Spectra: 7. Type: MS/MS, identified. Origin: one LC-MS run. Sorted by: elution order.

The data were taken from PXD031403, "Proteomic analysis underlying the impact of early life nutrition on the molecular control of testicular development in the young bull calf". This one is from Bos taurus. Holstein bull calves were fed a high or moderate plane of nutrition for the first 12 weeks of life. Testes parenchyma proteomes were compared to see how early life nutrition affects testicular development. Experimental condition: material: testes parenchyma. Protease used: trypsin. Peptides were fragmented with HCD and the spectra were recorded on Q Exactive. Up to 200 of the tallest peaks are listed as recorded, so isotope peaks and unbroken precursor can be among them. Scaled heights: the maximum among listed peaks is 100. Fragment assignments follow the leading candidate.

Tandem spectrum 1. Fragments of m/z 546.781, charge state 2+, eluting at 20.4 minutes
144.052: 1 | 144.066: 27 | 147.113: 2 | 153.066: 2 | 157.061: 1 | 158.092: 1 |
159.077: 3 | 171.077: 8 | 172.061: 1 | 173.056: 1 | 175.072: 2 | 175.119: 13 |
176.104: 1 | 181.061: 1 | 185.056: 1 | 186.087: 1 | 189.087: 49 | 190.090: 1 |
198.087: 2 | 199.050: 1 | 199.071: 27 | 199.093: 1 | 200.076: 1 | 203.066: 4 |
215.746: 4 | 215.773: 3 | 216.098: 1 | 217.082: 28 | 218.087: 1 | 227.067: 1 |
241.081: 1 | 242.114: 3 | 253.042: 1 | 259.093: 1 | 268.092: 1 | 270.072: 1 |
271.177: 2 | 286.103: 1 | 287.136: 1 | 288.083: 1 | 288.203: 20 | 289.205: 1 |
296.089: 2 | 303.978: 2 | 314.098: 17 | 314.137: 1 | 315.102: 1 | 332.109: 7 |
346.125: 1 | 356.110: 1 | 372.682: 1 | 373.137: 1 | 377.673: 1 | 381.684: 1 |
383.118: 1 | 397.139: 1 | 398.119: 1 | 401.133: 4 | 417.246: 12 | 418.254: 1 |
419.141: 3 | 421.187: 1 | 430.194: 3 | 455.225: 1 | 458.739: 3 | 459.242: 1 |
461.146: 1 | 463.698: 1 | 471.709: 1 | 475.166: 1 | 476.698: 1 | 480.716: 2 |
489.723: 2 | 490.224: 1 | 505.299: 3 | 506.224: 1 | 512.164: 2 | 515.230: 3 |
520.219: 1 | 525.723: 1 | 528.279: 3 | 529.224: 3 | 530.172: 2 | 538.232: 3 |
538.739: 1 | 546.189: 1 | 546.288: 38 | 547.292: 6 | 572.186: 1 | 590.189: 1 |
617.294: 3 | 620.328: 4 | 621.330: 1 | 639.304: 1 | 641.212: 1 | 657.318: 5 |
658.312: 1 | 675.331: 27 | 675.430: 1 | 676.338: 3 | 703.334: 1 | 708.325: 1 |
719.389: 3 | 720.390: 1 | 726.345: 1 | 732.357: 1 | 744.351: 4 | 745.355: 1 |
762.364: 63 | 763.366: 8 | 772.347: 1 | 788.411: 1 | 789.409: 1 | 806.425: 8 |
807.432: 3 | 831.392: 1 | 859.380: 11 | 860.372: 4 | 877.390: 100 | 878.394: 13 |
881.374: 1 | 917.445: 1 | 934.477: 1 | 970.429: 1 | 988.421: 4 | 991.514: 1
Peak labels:
- y8, 806.425
- y6, 620.328
- y9-H2O^2, 458.739
- y5, 505.299
- y7, 719.389
- b2, 159.077
- y8 13C, 807.432
- y1, 147.113
- y9-H2O^2 13C, 459.242
- b3, 287.136
- y7 13C, 720.390
- y6 13C, 621.330
- b5-H2O, 455.225
- y10, 991.514
- y9, 934.477
- y8-H2O, 788.411
First choice: TGQSVDSGTIK 90%
Backbone bonds with an ion: 7 of 10; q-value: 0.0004; From protein: Golgi-associated PDZ and coiled-coil motif-containing protein (GOPC, A0AAA9SHT3)
Probably co-isolated: DTDSEEEIR [z=2] - y1 175.119, b2 217.082, y2 288.203, b3 332.109, y3 417.246, b4 419.141, y4 546.288, y5 675.331, y6 762.364, y7 877.390

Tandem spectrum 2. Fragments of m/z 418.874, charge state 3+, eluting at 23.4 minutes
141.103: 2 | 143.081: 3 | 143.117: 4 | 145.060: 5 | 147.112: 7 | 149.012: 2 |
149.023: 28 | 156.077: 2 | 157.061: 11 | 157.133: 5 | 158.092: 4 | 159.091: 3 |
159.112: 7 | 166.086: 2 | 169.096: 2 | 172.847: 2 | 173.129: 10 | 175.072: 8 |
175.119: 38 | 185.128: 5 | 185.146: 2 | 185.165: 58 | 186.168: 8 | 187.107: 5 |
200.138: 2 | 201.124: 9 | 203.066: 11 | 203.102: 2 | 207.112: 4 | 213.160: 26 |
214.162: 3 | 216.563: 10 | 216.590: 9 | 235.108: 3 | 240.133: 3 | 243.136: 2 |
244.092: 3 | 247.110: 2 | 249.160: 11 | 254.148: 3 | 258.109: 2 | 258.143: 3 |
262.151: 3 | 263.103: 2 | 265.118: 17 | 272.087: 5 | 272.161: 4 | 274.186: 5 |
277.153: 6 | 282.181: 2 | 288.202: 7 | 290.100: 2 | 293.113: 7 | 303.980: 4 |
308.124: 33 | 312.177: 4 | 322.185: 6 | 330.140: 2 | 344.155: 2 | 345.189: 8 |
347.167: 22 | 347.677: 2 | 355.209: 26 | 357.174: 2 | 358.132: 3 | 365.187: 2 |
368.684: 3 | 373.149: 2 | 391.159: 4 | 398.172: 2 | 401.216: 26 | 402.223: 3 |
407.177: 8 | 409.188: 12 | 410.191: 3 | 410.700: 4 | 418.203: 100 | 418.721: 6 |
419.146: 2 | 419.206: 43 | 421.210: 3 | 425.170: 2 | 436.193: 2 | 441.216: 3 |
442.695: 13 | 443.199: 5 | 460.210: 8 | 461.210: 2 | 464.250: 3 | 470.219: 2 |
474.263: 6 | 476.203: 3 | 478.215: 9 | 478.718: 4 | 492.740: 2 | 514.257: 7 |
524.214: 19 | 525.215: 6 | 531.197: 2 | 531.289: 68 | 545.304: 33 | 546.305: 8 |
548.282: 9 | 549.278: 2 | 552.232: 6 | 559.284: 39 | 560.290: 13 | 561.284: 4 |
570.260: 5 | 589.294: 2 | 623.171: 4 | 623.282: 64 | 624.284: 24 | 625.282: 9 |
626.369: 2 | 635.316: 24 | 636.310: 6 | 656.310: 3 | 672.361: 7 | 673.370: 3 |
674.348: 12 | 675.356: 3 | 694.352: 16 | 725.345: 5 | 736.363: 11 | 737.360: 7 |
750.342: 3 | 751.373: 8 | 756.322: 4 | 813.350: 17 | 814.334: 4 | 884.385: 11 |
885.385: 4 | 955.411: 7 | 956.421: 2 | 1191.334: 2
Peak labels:
- y1, 175.119
- y7, 813.350
- y8^2, 442.695
- y8, 884.385
- y9^2, 478.215
- y7^2, 407.177
- a2, 159.112
- y9, 955.411
- b2, 187.107
- y8^2 13C, 443.199
- y4, 570.260
- y2, 312.177
- y9^2 13C, 478.718
- y8 13C, 885.385
- y1-NH3, 158.092
- y6, 756.322
- y3, 441.216
- b3-H2O, 282.181
- y7-H2O^2, 398.172
- y9 13C, 956.421
- b2-H2O, 169.096
First choice: VSLAAGGEEEHR 90%
Backbone bonds with an ion: 9 of 11; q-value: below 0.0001; From protein: Polymerase (RNA) I polypeptide E, 53kDa (POLR1E, Q3SZ29)
Probably co-isolated: SGYLAGDR [z=2] - b2 145.060, b3 308.124, y3 347.167, y4 418.203, b4 421.210, y5 531.289, y6 694.352, y7 751.373

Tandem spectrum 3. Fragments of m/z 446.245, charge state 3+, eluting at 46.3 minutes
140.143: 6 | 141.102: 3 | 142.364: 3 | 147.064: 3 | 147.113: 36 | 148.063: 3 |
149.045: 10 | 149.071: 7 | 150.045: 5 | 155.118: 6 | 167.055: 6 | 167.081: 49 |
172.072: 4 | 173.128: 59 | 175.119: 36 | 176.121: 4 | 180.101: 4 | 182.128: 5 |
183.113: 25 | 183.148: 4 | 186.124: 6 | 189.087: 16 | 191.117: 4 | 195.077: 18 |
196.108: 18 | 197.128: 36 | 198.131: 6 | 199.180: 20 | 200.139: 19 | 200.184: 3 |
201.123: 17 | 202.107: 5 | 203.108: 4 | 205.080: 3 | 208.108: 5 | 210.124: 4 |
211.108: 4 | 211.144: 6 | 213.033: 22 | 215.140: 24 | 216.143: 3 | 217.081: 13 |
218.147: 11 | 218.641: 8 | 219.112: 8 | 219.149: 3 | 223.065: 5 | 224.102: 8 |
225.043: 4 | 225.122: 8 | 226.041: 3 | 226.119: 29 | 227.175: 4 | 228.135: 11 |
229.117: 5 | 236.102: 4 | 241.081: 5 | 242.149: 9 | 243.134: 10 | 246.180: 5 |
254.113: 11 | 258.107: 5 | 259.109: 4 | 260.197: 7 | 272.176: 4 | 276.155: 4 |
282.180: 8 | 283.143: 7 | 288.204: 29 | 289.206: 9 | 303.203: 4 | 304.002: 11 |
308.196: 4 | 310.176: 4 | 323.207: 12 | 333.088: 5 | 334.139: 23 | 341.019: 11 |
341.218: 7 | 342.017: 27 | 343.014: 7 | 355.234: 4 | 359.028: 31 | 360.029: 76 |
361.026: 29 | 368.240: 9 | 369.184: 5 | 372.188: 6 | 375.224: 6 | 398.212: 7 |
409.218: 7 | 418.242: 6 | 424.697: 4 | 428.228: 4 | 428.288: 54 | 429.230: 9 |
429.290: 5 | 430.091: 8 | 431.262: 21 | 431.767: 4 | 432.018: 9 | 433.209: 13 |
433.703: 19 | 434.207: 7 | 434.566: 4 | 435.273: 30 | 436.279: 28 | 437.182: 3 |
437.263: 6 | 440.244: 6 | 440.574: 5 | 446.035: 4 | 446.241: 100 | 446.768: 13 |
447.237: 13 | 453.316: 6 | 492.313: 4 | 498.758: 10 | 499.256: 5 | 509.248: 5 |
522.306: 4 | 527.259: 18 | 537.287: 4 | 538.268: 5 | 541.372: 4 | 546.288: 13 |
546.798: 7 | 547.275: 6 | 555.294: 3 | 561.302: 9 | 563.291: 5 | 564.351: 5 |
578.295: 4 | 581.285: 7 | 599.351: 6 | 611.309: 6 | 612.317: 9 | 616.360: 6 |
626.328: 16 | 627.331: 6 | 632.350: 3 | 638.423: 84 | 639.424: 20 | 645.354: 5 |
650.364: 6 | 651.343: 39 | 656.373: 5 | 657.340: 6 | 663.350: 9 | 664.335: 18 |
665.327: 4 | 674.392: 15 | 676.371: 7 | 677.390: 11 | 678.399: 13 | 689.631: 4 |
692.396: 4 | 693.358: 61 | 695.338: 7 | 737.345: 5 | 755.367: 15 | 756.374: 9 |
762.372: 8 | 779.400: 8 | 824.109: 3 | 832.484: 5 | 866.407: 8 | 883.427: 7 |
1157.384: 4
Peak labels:
- y1, 147.113
- y7-NH3^2, 433.703
- a2, 200.139
- y4, 527.259
- y5, 626.328
- y6, 755.367
- y7-H2O^2, 433.209
- b3-H2O, 323.207
- b2, 228.135
- y8^2, 498.758
- y6 13C, 756.374
- y7-NH3, 866.407
- y7-NH3^2 13C, 434.207
- y3, 398.212
- y7, 883.427
- b3, 341.218
- y5 13C, 627.331
- precursor-H2O^3, 440.244
- precursor-H2O^3 13C, 440.574
- y8^2 13C, 499.256
- y6-H2O^2, 369.184
- y4-H2O, 509.248
- b5-H2O, 564.351
- b2-H2O, 210.124
- b2-NH3, 211.108
First choice: QVLLQEVENHK 99%
Backbone bonds with an ion: 8 of 10; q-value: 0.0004; From protein: BCL2 interacting protein 1 (BNIP1, A0ABI0NZA1)

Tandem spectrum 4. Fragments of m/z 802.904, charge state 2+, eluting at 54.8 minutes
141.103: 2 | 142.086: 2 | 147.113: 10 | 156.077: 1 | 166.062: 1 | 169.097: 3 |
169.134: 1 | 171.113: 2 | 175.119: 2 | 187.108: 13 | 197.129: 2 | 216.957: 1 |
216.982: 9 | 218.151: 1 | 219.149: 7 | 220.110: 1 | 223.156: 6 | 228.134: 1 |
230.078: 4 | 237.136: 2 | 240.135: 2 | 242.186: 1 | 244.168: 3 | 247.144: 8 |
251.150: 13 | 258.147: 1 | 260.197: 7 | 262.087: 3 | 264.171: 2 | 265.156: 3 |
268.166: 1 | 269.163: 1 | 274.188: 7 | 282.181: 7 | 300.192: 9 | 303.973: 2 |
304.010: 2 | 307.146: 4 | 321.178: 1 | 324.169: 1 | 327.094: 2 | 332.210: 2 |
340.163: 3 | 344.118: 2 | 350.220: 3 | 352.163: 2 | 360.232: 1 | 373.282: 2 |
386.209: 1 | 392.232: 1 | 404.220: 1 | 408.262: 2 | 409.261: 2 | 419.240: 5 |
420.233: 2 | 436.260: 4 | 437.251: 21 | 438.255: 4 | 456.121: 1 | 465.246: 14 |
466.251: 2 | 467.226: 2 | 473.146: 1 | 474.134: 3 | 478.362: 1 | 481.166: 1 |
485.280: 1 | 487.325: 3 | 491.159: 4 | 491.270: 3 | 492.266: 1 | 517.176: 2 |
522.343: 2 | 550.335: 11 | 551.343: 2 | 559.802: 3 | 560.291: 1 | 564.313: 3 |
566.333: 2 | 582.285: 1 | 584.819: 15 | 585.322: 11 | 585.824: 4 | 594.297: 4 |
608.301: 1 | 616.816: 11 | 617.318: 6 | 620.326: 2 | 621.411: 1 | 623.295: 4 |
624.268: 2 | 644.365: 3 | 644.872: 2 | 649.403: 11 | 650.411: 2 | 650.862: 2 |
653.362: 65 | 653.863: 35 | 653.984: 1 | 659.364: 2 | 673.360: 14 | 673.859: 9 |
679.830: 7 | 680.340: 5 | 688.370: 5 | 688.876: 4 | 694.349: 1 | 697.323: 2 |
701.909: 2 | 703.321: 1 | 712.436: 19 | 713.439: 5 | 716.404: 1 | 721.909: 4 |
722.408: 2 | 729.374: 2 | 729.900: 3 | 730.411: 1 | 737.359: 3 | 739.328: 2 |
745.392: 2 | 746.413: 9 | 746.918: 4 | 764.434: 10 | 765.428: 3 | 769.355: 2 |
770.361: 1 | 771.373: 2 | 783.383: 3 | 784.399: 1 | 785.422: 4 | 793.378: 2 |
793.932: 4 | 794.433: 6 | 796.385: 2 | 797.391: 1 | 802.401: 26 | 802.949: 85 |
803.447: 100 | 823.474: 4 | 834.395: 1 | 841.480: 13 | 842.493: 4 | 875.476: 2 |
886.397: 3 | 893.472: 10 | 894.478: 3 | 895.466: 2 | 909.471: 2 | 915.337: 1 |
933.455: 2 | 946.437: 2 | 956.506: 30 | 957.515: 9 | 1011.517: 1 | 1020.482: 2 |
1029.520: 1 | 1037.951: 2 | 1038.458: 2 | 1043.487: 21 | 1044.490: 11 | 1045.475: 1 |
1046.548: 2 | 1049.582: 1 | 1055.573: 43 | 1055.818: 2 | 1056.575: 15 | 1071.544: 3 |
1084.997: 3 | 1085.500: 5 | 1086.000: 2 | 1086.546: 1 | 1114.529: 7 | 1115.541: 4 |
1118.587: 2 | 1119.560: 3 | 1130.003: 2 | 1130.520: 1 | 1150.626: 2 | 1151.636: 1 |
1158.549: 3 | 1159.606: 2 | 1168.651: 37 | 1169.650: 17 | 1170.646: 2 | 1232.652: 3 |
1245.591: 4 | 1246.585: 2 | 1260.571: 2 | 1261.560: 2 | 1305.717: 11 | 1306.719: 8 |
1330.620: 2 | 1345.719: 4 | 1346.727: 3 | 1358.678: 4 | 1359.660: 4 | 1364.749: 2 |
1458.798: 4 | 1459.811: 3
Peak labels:
- y1, 147.113
- b2, 247.144
- y12^2, 679.830
- a2, 219.149
- y11, 1245.591
- y11^2, 623.295
- y12, 1358.678
- y10, 1158.549
- y7, 886.397
- y11 13C, 1246.585
- y6, 739.328
- y13^2, 729.374
- y2-H2O, 258.147
- b9-H2O, 1011.517
- y3-H2O, 386.209
- b10, 1086.546
- b3, 360.232
- y3, 404.220
First choice: FVLSSGKFYGDQEK 90%
Backbone bonds with an ion: 9 of 13; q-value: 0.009; From protein: Calreticulin (CALR, P52193)
Probably co-isolated: DNNM[+15.9949]APYYEALC[+57.0215]K [z=2] - b2 230.078, y2 307.146, b4 491.159, y4 491.270, y7 946.437, y8 1043.487, y9 1114.529, y10 1261.560

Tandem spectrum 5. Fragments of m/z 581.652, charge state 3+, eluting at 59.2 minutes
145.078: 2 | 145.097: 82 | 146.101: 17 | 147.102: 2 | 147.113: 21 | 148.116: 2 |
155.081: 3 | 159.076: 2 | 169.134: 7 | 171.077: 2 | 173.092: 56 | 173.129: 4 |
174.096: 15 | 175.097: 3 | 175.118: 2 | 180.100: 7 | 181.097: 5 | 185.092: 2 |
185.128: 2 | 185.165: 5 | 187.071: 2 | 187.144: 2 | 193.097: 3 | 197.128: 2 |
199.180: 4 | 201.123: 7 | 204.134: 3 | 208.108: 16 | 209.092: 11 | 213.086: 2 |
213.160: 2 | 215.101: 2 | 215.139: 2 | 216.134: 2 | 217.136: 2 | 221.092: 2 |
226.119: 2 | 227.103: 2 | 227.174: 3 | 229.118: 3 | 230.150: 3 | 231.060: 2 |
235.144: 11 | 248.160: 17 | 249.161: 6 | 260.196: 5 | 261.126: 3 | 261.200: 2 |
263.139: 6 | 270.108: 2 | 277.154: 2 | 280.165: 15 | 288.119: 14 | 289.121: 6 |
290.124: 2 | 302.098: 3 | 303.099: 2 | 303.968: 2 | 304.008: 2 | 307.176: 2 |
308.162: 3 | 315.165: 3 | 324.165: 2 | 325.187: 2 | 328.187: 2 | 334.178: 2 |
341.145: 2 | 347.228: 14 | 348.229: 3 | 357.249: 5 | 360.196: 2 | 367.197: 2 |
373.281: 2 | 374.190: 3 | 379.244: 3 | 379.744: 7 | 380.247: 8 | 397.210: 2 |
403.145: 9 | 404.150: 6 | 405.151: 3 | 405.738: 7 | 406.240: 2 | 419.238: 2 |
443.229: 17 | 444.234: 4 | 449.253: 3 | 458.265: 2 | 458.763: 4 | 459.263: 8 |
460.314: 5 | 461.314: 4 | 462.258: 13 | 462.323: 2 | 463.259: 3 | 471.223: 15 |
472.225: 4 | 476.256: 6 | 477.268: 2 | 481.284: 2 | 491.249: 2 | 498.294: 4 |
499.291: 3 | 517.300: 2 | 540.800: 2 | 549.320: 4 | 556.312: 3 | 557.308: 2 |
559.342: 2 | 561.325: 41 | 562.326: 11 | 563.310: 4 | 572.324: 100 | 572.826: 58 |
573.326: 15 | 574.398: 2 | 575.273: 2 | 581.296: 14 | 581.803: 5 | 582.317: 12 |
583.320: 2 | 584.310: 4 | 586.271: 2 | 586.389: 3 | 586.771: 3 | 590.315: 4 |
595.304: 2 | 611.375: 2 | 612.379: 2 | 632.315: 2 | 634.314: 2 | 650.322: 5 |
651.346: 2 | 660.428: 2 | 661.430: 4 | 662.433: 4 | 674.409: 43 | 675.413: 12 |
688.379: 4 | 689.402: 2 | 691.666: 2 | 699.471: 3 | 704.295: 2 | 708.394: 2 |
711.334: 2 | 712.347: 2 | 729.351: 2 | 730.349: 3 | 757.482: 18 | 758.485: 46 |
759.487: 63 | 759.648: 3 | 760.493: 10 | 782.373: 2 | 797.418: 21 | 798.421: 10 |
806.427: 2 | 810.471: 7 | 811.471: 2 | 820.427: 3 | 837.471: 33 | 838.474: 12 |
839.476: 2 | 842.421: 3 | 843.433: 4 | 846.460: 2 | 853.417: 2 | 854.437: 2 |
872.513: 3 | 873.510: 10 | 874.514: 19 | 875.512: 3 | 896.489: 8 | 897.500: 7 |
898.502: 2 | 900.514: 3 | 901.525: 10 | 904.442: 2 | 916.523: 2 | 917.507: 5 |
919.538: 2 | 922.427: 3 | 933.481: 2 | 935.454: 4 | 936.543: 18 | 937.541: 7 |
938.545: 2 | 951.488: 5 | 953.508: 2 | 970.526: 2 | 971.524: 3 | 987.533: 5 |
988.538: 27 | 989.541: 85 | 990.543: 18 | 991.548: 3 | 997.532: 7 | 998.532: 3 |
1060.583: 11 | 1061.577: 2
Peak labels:
- y1, 147.113
- y7^2, 405.738
- y7, 810.471
- y2, 260.196
- y3, 357.249
- b7, 650.322
- b8^2, 374.190
- y8^2, 449.253
- y1 13C, 148.116
- y7 13C, 811.471
- y2 13C, 261.200
- b7-H2O, 632.315
- b10, 933.481
- y7^2 13C, 406.240
First choice: GIPHSASPVSPDQIPLK 90%
Backbone bonds with an ion: 7 of 16; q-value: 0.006; From protein: Inactive rhomboid protein (RHBDF2, E1BLR4)
Probably co-isolated: QPVYIVDVTK [z=2] - b2 226.119, y2 248.160, b3 325.187, y3 347.228, y5 561.325, y6 674.409, y7 837.471

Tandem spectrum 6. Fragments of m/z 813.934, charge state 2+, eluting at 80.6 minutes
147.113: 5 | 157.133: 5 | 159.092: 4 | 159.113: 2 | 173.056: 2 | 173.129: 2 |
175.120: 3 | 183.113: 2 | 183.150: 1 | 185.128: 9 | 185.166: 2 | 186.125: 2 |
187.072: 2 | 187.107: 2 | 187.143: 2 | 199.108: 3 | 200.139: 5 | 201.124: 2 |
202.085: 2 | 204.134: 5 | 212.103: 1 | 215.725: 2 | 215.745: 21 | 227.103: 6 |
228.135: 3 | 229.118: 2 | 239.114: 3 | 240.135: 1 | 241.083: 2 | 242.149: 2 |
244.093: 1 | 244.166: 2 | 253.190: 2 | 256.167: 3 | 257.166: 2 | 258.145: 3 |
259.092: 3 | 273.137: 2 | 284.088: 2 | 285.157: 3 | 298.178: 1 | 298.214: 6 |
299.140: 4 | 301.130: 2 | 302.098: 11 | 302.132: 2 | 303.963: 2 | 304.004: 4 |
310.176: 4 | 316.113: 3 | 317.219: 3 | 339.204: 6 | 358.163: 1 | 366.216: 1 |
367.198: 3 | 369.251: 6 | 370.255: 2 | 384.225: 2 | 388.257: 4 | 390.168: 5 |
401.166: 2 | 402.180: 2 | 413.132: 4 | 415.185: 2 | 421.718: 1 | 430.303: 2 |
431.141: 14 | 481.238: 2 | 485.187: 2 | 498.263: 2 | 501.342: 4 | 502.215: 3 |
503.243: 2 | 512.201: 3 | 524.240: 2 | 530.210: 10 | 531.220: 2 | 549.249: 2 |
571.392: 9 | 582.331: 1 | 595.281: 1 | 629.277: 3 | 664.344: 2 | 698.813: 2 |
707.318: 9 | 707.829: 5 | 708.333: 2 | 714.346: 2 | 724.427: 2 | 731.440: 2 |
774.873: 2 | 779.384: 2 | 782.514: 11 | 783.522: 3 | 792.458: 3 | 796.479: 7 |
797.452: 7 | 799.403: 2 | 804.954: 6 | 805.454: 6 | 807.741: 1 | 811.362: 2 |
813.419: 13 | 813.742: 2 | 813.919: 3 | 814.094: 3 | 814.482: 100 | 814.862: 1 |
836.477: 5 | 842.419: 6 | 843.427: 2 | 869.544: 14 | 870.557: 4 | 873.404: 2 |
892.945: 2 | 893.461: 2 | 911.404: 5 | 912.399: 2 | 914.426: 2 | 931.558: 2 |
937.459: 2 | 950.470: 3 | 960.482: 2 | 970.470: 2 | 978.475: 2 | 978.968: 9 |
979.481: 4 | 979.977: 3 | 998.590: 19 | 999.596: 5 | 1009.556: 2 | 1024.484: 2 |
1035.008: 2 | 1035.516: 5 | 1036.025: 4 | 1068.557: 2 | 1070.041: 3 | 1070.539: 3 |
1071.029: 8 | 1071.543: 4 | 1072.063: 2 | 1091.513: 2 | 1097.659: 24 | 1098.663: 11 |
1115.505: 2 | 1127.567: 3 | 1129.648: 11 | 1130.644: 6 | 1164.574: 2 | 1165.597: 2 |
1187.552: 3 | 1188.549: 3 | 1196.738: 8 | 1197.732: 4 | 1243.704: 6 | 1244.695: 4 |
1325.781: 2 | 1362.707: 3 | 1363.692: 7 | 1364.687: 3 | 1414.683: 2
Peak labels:
- y10, 1097.659
- y9, 998.590
- b4, 431.141
- y8, 869.544
- y10 13C, 1098.663
- y7, 782.514
- b3, 302.098
- b5, 530.210
- y11, 1196.738
- int(ALL), 298.214
- y9 13C, 999.596
- y1, 147.113
- y4, 501.342
- y11 13C, 1197.732
- y3, 388.257
- b4-H2O, 413.132
- a5, 502.215
- b6, 629.277
- y2-NH3, 258.145
- y7 13C, 783.522
- b5-H2O, 512.201
- int(GEE), 316.113
- b2, 173.056
- b3-H2O, 284.088
- int(GEEV), 415.185
- y12, 1325.781
- int(EEV), 358.163
First choice: DGEEVVESPALLLQK 99%
Backbone bonds with an ion: 10 of 14; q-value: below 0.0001; From protein: Obscurin-like protein 1 (OBSL1, E1BNH9)
Probably co-isolated: QVGVNPTSIDSVIIGK [z=2] - y2 204.134, b2 228.135, b3 285.157, y3 317.219, b4 384.225, y4 430.303, y11 1129.648

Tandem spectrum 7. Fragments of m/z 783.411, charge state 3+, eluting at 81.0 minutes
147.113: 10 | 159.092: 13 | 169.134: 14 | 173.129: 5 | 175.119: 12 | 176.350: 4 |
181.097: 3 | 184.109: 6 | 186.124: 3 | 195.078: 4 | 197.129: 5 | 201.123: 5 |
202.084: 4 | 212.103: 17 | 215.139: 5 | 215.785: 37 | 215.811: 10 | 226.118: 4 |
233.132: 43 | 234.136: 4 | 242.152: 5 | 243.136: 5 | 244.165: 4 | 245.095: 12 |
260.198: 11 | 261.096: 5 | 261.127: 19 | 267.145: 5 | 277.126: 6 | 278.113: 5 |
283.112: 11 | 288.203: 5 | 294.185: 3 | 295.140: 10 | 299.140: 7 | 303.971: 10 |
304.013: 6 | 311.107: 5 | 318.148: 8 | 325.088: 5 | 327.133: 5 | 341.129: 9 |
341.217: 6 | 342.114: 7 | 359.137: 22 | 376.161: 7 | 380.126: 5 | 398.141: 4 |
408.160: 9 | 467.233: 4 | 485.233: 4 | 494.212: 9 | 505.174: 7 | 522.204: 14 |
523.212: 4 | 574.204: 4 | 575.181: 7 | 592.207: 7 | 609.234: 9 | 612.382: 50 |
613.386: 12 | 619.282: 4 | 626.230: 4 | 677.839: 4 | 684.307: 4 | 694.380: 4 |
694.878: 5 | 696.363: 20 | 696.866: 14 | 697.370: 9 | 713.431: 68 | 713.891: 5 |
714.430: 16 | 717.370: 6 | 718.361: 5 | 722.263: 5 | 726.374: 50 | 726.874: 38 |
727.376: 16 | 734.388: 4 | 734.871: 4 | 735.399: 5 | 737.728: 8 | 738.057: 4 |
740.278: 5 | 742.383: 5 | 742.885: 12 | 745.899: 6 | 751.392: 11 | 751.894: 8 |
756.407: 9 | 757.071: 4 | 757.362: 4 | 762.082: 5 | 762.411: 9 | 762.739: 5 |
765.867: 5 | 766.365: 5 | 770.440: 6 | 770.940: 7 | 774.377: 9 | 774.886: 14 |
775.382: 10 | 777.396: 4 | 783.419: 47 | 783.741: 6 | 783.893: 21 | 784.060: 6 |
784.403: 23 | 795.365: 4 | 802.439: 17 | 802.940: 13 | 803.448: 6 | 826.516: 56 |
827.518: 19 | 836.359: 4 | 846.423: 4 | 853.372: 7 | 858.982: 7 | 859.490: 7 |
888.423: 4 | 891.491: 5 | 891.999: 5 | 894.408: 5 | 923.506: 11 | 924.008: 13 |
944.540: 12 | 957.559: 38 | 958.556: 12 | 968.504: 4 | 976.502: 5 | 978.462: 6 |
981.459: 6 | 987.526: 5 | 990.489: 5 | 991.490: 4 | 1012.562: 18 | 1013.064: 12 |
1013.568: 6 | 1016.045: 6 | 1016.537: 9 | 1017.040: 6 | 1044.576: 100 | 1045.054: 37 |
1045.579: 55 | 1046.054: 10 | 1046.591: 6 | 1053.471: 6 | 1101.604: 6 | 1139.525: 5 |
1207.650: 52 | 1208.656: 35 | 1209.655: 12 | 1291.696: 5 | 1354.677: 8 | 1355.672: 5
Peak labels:
- a2, 233.132
- y12^2, 696.363
- b2, 261.127
- y14^2, 802.439
- y12^2 13C, 696.866
- y14^2 13C, 802.940
- y16^2 13C, 924.008
- y16^2, 923.506
- y2, 260.198
- y1, 147.113
- precursor-CH4SO^3 13C, 762.411
- y12^2 13C2, 697.370
- y18^2 13C, 1016.537
- b3, 318.148
- y15^2 13C, 859.490
- y15^2, 858.982
- y14-CH4SO^2 13C, 770.940
- y13^2, 745.899
- y18^2 13C2, 1017.040
- y18^2, 1016.045
- y14-CH4SO^2, 770.440
- y14^2 13C2, 803.448
- precursor-CH4SO^3, 762.082
- y17^2, 987.526
- precursor-CH4SO^3 13C2, 762.739
- b2-CH4SO, 197.129
- a2 13C, 234.136
First choice: M[+15.9949]LGGQEILVPLRDSM[+15.9949]TVSELK 90%
Backbone bonds with an ion: 10 of 20; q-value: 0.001; From protein: Ubiquitin-like protein ISG15 (ISG15, O02741)